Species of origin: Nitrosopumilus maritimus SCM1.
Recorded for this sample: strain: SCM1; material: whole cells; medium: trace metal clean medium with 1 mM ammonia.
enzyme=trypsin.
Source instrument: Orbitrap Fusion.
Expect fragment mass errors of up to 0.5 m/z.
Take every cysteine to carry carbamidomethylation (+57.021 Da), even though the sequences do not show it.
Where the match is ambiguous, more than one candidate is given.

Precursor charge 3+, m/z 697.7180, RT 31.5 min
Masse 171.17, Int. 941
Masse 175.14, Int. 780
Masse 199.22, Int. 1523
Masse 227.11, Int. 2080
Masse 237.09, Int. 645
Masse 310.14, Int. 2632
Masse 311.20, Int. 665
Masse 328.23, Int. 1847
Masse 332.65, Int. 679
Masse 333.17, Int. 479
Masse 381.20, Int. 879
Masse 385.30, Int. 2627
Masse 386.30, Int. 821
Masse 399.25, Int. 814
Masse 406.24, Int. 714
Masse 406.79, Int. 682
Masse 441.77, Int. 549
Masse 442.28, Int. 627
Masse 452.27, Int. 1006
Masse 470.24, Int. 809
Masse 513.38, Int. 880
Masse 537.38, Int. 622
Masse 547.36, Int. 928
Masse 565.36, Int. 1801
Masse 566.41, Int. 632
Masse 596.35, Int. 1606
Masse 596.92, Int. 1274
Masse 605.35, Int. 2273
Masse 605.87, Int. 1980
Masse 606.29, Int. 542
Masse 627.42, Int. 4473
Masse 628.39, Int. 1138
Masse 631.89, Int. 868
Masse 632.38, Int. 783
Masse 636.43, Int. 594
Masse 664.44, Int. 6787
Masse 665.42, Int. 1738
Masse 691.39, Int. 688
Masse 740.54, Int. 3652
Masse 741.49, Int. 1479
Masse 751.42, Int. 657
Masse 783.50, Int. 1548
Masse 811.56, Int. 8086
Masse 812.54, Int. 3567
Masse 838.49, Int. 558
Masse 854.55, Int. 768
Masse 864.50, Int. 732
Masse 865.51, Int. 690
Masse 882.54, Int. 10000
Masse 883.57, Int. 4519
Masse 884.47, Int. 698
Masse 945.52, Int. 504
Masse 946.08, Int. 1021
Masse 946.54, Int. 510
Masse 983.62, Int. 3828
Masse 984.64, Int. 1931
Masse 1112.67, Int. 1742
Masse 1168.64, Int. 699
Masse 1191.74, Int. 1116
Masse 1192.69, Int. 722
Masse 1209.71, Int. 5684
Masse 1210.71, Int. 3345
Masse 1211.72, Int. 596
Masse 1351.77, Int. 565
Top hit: HVNTLVFAPETAAINQPIR, probability 99%
Calculated monoisotopic mass: 2090.1273 Da
Explained intensity: 68%
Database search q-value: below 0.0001
Source protein: Uncharacterized protein (Nmar_1546, A9A4Y8)
Residues: 140-158
Taxon: Nitrosopumilus maritimus
Fragment matches:
m/z 882.54: y8 or b8
m/z 811.56: y7
m/z 664.44: b6
m/z 1209.71: y11 or b11
m/z 627.42: y5
m/z 983.62: y9
m/z 740.54: y6
m/z 812.54: y7 M+1
m/z 385.30: y3
m/z 605.35: y11++ or b11++
m/z 227.11: b4++
m/z 984.64: y9 M+1
m/z 565.36: b5
m/z 1112.67: y10
m/z 665.42: b6 M+1
m/z 596.35: b11-H2O++ or y11-H2O++
m/z 783.50: a7
m/z 741.49: y6 M+1
m/z 628.39: y5 M+1
m/z 1191.74: y11-H2O or b11-H2O
m/z 452.27: b4
m/z 547.36: b5-H2O
m/z 513.38: y4
m/z 631.89: b12-H2O++ or y12-H2O++
m/z 386.30: y3 M+1
m/z 175.14: y1
m/z 237.09: b2
m/z 566.41: b5 M+1
m/z 537.38: a5
m/z 636.43: a6
m/z 1351.77: b13